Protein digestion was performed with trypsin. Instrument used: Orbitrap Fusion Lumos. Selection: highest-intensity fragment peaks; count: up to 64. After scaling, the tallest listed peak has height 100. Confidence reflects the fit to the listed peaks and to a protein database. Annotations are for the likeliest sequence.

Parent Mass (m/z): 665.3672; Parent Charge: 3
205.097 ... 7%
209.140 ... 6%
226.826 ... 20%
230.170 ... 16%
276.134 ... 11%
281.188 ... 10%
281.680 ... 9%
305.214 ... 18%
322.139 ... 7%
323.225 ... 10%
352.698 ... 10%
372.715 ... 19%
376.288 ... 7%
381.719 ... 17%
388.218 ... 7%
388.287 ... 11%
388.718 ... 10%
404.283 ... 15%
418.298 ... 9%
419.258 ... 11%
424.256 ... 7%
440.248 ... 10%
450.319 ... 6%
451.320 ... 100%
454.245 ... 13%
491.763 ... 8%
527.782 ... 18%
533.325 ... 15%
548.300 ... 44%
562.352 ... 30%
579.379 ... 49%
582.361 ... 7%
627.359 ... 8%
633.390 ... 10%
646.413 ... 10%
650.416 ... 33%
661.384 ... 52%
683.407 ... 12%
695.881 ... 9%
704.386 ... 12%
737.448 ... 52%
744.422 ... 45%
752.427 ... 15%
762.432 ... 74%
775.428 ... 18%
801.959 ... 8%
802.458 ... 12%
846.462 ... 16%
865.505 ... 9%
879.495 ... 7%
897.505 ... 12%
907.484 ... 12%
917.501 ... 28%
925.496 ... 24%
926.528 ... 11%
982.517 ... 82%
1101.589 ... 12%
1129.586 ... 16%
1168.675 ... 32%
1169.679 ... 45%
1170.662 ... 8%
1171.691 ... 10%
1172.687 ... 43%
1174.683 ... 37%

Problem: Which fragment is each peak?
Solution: 205.097 = internal-GF; 276.134 = internal-FQ; 281.680 = y(2)-NH3++; 305.214 = cleaved tag; 322.139 = internal-TYG; 419.258 = b(1); 424.256 = y(5)-H2O++; 451.320 = y(1); 548.300 = b(2); 562.352 = y(2)-NH3; 579.379 = y(2); 633.390 = a(3); 650.416 = y(3); 661.384 = b(3); 737.448 = y(4); 744.422 = b(4)-H2O; 762.432 = b(4); 865.505 = y(5); 897.505 = a(5); 907.484 = b(5)-H2O; 925.496 = b(5); 982.517 = b(6); 1101.589 = a(7); 1129.586 = b(7)

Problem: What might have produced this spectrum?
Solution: (+304.21)-NELTYGFQSAQK(+304.21)
Probability: 0.99

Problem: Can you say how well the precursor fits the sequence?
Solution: A theoretical m/z of 665.3661 puts the error at +1.6 ppm.